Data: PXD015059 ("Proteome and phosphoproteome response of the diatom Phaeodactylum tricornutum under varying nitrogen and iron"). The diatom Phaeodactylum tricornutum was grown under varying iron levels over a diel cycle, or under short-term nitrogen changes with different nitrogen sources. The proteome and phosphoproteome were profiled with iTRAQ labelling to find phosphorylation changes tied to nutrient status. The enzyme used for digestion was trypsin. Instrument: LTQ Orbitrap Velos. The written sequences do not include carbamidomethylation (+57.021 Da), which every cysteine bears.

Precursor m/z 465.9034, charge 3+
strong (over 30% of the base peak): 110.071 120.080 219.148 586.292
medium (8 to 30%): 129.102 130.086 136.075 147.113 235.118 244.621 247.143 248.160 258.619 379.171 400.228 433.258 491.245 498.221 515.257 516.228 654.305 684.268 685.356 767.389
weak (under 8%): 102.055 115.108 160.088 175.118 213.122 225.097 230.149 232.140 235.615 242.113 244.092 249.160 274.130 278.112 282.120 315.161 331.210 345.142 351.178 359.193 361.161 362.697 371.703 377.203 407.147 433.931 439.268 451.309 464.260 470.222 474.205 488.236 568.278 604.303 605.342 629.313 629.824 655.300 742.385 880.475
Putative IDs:
1. HPGSHILYNETK: 99%
Modified residues: none; Chemical formula: C62H94N18O19; Monoisotopic mass: 1394.6943 Da; Error: -4.2 ppm; Share of listed intensity explained: 52%; Cleavages seen: 10 of 11; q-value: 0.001; Precursor neutral mass: 1394.688 Da
What each peak is:
| m/z | ion |
|---|---|
| 102.055 | immonium E |
| 110.071 | immonium H |
| 129.102 | y1-H2O |
| 130.086 | y1-NH3 |
| 136.075 | immonium Y |
| 147.113 | y1 |
| 225.097 | internal SH |
| 230.149 | y2-H2O |
| 235.118 | b2 |
| 242.113 | internal PGS |
| 244.092 | internal NE |
| 248.160 | y2 |
| 258.619 | b5²⁺ |
| 274.130 | b3-H2O |
| 278.112 | internal YN |
| 282.120 | internal GSH |
| 315.161 | b6²⁺ |
| 345.142 | internal NET |
| 351.178 | a4 |
| 359.193 | y3-H2O |
| 361.161 | b4-H2O |
| 362.697 | b7-H2O²⁺ |
| 371.703 | b7²⁺ |
| 377.203 | y3 |
| 379.171 | b4 |
| 488.236 | a5 |
| 491.245 | y4 |
| 498.221 | b5-H2O |
| 516.228 | b5 |
| 605.342 | internal PGSHIL |
| 629.313 | b6 |
| 629.824 | y11²⁺ |
| 654.305 | y5 |
| 767.389 | y6 |
| 880.475 | y7 |